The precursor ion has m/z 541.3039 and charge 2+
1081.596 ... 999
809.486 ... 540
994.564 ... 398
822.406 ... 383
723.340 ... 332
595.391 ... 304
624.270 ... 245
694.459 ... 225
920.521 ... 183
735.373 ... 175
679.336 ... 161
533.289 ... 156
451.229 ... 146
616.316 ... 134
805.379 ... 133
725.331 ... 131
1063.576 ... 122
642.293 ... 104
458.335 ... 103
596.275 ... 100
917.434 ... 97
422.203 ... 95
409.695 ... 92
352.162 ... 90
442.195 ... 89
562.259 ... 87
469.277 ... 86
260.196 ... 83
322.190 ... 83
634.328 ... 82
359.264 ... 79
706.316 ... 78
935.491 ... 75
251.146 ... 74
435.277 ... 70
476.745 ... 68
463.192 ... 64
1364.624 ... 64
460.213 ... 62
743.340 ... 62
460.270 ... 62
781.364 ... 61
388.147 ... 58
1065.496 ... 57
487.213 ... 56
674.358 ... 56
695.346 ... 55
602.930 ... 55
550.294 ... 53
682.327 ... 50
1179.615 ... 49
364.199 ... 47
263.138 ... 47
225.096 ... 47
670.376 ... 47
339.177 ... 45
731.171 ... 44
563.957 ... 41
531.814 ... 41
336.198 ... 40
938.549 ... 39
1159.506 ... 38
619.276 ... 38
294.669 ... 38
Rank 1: SGQDVHVVLK
Confidence: 99%
Mods: none | Formula: C47H80N14O15 | Calculated monoisotopic mass: 1080.5928 Da | Error: +0.5 ppm | Explained intensity: 62% | Backbone bonds with an ion: 9 of 9 | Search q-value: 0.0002 | Protein match: NSFL1 cofactor p47 (Nsfl1c, Q9CZ44) | Precursor neutral mass: 1080.593 Da | Order not shown by the fragments: none
Ions assigned: 260.196 y2 +LK, 359.264 y3 +V, 458.335 y4 +V, 595.391 y5 +H, 694.459 y6 +V, 809.486 y7 +D, 469.277 y8^2 +Q, 994.564 y9 +G, 388.147 b4, 487.213 b5 +V, 624.270 b6 +H, 723.340 b7 +V, 822.406 b8 +V, 935.491 b9 +L, 920.521 y8-17, 460.270 y8-18^2, 706.316 b7-17, 805.379 b8-17, 596.275 a6, 695.346 a7, 1081.596 parent, 352.162 internal DVH, 451.229 internal DVHV

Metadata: The analysed material came from Mus musculus. Sample details: treatment: proximity-dependent biotinylation of Lima1 interactors; extract: anti-biotin antibody enrichment of biotinylated peptides. Peptides were produced with trypsin as the protease. Analysis was carried out on timsTOF Pro. Note that fragments of known charge are reported as if singly charged.